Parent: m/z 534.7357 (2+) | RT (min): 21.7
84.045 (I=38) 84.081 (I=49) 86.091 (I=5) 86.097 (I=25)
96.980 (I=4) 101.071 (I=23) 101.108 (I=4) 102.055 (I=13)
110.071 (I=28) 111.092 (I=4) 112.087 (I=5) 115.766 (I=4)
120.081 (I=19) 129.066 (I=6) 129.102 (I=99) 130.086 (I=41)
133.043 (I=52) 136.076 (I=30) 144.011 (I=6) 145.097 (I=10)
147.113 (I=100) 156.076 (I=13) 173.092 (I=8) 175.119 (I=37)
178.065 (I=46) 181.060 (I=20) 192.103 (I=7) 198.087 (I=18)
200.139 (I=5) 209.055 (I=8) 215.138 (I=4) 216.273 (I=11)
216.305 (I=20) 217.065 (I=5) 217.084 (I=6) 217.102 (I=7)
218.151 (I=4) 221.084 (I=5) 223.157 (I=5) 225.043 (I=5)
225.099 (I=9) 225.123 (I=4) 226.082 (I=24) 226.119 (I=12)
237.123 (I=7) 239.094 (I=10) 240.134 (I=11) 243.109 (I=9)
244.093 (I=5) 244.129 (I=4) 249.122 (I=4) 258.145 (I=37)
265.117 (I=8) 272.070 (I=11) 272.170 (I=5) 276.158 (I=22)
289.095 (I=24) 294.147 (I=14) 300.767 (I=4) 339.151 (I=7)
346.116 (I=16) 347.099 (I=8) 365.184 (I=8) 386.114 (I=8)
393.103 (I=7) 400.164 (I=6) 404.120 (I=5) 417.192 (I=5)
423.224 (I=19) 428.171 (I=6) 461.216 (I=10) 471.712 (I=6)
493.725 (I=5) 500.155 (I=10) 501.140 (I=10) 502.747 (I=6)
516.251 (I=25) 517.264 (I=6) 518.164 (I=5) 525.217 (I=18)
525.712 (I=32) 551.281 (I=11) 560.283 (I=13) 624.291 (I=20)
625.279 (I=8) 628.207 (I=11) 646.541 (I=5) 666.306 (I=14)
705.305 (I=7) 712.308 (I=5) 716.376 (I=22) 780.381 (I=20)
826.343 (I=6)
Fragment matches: 147.113: y1 +K, 294.147: y2 +M[Oxidation], 365.184: y3 +A, 525.217: y4 +C[Carbamidomethyl], 624.291: y5 +V, 780.381: y7 +GV, 289.095: b2 +C[Carbamidomethyl]Q, 346.116: b3 +G, 129.102: y1-H2O, 130.086: y1-NH3, 461.216: y4-CH4SO, 560.283: y5-CH4SO, 716.376: y7-CH4SO, 272.070: b2-NH3, 133.043: a1, 84.045: immonium Q-NH3, 84.081: immonium K-NH3, 101.071: immonium Q, 101.108: immonium K
Proposed peptides:
* C[Carbamidomethyl]QGVVC[Carbamidomethyl]AM[Oxidation]K	0.99
Modified residues: carbamidomethylation on C1, carbamidomethylation on C6 and oxidation on M8
Formula: C41H73N13O14S3
Error: +0.6 ppm
Matched intensity: 42%
Backbone bonds with an ion: 7 of 8
Source protein: Cold shock domain-containing protein E1 (Csde1, Q91W50)
Location: 186-194
Protein's organism: Mus musculus
Another precursor seems to contribute: QNC[Carbamidomethyl]DQFEK (2+), giving 243.109: b2, 423.224: y3, 518.164: b4, 551.281: y4, 666.306: y5, 826.343: y6

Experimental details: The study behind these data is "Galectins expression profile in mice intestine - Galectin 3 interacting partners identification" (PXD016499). Origin (species): Mus musculus. Recorded for this sample: strain: C57BL/6; material: jejunum enterocytes. Digestion of the proteins employed trypsin. Ion dissociation was performed by HCD.